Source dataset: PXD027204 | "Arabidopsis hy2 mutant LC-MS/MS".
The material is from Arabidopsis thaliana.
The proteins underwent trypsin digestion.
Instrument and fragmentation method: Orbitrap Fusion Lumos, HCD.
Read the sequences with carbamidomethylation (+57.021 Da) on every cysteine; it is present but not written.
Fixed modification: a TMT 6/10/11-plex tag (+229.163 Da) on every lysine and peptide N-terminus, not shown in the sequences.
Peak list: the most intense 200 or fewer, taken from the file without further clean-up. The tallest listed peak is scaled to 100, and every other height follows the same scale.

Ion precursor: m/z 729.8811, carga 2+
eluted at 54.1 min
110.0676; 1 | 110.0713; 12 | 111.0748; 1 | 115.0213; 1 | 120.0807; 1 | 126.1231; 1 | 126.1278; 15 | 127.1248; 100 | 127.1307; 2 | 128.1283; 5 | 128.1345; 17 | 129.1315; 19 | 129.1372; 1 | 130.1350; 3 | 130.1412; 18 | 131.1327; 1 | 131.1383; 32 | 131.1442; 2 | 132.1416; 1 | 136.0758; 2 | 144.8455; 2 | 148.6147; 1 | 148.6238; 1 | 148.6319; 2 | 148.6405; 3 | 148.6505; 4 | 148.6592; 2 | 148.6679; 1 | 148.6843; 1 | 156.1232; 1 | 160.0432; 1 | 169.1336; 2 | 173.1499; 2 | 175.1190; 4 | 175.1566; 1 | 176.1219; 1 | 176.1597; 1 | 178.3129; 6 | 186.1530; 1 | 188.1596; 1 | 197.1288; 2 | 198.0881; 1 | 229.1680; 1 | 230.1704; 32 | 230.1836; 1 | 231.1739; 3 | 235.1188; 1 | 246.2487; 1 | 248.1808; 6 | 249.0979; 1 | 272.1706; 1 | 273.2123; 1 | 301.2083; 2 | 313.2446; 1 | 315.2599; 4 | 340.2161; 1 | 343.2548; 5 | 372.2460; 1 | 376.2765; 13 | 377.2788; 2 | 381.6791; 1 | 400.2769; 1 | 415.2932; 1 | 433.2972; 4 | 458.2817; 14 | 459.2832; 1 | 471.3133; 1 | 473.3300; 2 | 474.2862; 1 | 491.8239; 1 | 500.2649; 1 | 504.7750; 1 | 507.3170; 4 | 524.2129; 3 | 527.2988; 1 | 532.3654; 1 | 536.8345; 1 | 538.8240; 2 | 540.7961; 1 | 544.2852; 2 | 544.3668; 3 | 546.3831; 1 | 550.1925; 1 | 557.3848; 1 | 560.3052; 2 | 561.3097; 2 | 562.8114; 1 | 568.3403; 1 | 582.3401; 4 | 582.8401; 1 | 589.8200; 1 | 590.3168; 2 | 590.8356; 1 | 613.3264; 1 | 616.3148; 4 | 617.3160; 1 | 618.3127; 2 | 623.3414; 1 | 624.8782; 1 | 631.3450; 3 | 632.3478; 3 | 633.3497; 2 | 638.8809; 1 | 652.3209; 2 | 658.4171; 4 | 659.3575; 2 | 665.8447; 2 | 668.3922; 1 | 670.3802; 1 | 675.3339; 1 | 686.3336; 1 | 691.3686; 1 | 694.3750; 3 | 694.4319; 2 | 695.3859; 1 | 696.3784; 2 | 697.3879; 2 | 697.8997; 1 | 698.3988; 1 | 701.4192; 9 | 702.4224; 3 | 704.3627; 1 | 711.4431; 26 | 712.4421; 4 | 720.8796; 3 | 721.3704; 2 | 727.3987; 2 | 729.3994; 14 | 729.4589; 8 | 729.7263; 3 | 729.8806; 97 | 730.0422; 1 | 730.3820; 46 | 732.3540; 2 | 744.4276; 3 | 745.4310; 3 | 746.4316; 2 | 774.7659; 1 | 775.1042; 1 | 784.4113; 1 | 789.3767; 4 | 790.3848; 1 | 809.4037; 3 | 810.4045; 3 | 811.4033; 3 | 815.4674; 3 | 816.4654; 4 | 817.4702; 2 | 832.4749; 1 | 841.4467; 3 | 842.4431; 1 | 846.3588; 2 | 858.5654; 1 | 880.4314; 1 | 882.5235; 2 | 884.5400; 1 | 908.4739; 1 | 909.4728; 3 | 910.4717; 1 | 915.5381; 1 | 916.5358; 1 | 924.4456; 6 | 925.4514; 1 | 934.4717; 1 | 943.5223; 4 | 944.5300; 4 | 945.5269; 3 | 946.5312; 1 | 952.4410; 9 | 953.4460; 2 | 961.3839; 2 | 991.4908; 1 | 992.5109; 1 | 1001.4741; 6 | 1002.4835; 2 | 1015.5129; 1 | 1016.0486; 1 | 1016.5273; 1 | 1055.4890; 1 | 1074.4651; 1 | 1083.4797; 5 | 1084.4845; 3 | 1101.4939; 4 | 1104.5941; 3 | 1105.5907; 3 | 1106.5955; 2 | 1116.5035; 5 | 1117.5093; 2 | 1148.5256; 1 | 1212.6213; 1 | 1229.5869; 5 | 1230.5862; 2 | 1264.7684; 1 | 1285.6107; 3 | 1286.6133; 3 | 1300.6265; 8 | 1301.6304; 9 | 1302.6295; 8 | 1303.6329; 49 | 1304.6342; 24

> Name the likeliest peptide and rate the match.
LDCGGGYMK, probability 99%

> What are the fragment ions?
126.1231 [tag reporter], 126.1278 [tag reporter], 127.1248 [tag reporter], 127.1307 [tag reporter], 128.1283 [tag reporter], 128.1345 [tag reporter], 129.1315 [tag reporter], 129.1372 [tag reporter], 130.1350 [tag reporter], 130.1412 [tag reporter], 131.1327 [tag reporter], 131.1383 [tag reporter], 131.1442 [tag reporter], 132.1416 [tag reporter 13C], 136.0758 [Imm-Y], 230.1704 [tag ion], 231.1739 [tag ion 13C], 315.2599 [a1+], 343.2548 [b1+], 376.2765 [y1+], 377.2788 [y1+ 13C], 458.2817 [b2+], 459.2832 [b2+ 13C], 507.3170 [y2+], 590.3168 [a3+], 618.3127 [b3+], 670.3802 [y3+], 675.3339 [b4+], 704.3627 [a5+], 720.8796 [prec-H2O++], 721.3704 [prec-NH3++], 727.3987 [y4+], 729.8806 [prec++], 730.3820 [prec++ 13C], 732.3540 [b5+], 789.3767 [b6+], 790.3848 [b6+ 13C], 841.4467 [y6+], 842.4431 [y6+ 13C], 924.4456 [a7+], 925.4514 [a7+ 13C], 952.4410 [b7+], 953.4460 [b7+ 13C], 1001.4741 [y7+], 1002.4835 [y7+ 13C], 1055.4890 [a8+], 1083.4797 [b8+], 1084.4845 [b8+ 13C], 1116.5035 [y8+], 1117.5093 [y8+ 13C]

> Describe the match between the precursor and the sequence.
+4.4 ppm, based on a calculated m/z of 729.8779.

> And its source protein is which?
Calreticulin-1 (CRT1, O04151), residues 106 to 114 (not unique: other genes encoding it, 12).